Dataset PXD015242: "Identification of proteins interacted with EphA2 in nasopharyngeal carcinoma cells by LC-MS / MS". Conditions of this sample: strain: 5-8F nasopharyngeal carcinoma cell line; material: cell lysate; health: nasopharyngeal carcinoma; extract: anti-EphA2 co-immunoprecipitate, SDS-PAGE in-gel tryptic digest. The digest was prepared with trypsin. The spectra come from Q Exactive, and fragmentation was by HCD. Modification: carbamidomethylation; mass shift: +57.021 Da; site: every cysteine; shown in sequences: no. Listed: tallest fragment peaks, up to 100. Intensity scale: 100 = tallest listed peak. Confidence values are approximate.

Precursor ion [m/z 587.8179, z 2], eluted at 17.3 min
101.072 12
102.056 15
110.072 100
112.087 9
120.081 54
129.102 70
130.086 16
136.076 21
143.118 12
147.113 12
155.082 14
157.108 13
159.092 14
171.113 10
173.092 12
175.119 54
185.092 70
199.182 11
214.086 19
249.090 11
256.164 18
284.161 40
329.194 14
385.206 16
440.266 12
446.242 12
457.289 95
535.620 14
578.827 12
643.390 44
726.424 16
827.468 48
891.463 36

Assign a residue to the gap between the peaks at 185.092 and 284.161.
Here the gap is 99.069, a match for valine (V) with its residue mass of 99.068.

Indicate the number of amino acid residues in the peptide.
Residues: 11.

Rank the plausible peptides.
1. (ac)-AAVTM(ox)SVPGRK, firm, 99%

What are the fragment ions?
imm R-NH3 112.087
y1-H2O 129.102
y1-NH3 130.086
y1 147.113
b2 185.092
a3 256.164
b3 284.161
b4 385.206
y4-NH3 440.266
y8++ 446.242
y4 457.289
y6 643.390
y7-CH4SO 726.424
y8-CH4SO 827.468
y8 891.463

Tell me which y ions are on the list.
y1, y4, y6 and y8.